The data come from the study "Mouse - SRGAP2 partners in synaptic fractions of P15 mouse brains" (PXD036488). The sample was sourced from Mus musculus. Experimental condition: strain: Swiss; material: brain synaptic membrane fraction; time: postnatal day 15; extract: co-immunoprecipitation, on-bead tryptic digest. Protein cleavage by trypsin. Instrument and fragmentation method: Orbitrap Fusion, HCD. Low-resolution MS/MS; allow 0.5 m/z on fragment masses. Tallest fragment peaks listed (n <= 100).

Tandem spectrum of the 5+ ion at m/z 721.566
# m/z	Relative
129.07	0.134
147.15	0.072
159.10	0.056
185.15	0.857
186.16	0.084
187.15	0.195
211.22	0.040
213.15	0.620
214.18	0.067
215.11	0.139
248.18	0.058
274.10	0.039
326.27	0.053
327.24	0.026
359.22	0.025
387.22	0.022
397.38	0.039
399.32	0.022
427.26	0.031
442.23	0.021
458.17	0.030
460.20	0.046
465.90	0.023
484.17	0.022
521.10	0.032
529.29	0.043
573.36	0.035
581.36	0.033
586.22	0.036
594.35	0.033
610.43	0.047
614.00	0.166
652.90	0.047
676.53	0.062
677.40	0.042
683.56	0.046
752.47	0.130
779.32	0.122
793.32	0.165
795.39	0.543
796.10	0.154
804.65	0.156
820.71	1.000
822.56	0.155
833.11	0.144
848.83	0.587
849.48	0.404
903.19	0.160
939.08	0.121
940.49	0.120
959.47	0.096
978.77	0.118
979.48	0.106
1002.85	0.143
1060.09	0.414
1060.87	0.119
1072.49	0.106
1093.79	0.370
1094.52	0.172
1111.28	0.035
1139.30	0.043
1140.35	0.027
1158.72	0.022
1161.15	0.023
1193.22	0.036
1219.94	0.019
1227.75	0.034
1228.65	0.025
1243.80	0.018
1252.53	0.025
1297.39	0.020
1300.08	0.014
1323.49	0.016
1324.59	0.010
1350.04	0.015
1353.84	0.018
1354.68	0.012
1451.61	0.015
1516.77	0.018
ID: IVITGDADIDHDQALAQAIKEAKEQHPDM[+15.9949]SVTK, secure
PTMs: oxidation on M29
Molecular formula: C153H251N43O55S
Intensity explained: 44%
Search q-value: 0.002
Taxon: Mus musculus
Neutral mass: 3602.794 Da
Order taken from the database: I1-V2, D6-D8, D10-H11, D12-L15, Q17-I19, K20-K23, P27-V31
Peak labels: 147.15 y(1), 248.18 y(2), 793.32 y(7), 397.38 y(7)²⁺, 465.90 y(8)²⁺, 594.35 y(10)²⁺, 822.56 y(14)²⁺, 978.77 y(17)²⁺, 652.90 y(17)³⁺, 676.53 y(18)³⁺, 1227.75 y(22)²⁺, 903.19 y(24)³⁺, 940.49 y(25)³⁺, 1060.09 y(29)³⁺, 1093.79 y(30)³⁺, 213.15 b(2), 326.27 b(3), 427.26 b(4), 484.17 b(5), 849.48 b(24)³⁺, 129.07 y(1)-H2O, 1161.15 y(21)-H2O²⁺, 185.15 a(2), 399.32 a(4), 1002.85 y(27)³⁺ or b(28)-H2O³⁺